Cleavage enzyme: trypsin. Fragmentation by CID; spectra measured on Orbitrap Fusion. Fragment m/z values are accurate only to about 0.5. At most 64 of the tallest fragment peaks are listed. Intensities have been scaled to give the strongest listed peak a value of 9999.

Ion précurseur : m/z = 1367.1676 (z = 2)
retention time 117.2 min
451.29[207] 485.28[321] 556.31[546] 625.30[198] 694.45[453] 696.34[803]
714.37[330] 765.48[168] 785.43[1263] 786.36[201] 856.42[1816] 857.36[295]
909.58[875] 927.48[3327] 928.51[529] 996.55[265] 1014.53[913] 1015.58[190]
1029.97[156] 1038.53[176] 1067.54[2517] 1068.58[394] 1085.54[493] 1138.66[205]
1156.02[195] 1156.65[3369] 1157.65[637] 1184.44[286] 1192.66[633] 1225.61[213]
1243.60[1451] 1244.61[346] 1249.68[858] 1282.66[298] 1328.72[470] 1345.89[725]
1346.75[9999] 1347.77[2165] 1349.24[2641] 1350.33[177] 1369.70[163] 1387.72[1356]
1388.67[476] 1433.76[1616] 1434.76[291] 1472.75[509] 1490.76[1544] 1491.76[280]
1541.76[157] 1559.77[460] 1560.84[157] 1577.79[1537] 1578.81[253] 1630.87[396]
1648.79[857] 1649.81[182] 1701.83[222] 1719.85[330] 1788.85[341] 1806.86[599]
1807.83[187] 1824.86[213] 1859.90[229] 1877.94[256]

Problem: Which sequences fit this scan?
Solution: [Acetyl]-AASAAAASAAAASAASGSPGPGEGSAGGEK[TMTpro]
Estimated probability: 99%
Not ruled out: none in contention

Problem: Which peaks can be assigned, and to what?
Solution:
| m/z | ion |
|---|---|
| 451.29 | y1 |
| 485.28 | b6 |
| 556.31 | b7 |
| 625.30 | b8-H2O |
| 694.45 | y4 |
| 696.34 | b9-H2O |
| 714.37 | b9 |
| 765.48 | y5 |
| 785.43 | b10 |
| 786.36 | b10 iso1 |
| 856.42 | b11 |
| 857.36 | b11 iso1 |
| 909.58 | y7 |
| 927.48 | b12 |
| 928.51 | b12 iso1 |
| 996.55 | b13-H2O |
| 1014.53 | b13 |
| 1015.58 | b13 iso1 |
| 1038.53 | y8 |
| 1067.54 | b14-H2O |
| 1085.54 | b14 |
| 1138.66 | b15-H2O |
| 1156.65 | b15 |
| 1157.65 | b15 iso1 |
| 1192.66 | y10 |
| 1225.61 | b16-H2O |
| 1243.60 | b16 |
| 1244.61 | b16 iso1 |
| 1249.68 | y11 |
| 1282.66 | b17-H2O |
| 1328.72 | y12-H2O |
| 1346.75 | y12 |
| 1347.77 | y12 iso1 |
| 1369.70 | b18-H2O |
| 1387.72 | b18 |
| 1388.67 | b18 iso1 |
| 1433.76 | y13 |
| 1434.76 | y13 iso1 |
| 1472.75 | y14-H2O |
| 1490.76 | y14 |
| 1491.76 | y14 iso1 |
| 1541.76 | b20 |
| 1559.77 | y15-H2O |
| 1577.79 | y15 |
| 1578.81 | y15 iso1 |
| 1630.87 | y16-H2O |
| 1648.79 | y16 |
| 1649.81 | y16 iso1 |
| 1701.83 | y17-H2O |
| 1719.85 | y17 |
| 1788.85 | y18-H2O |
| 1824.86 | b23 |
| 1859.90 | y19-H2O |
| 1877.94 | y19 |

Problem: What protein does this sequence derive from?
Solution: Transcription intermediary factor 1-beta (TRIM28, Q13263), residues 2 to 31.

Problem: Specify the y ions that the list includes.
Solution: y1, y4, y5, y7, y8, y10, y11, y12, y13, y14, y15, y16, y17 and y19.

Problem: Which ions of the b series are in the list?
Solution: b6, b7, b9, b10, b11, b12, b13, b14, b15, b16, b18, b20 and b23.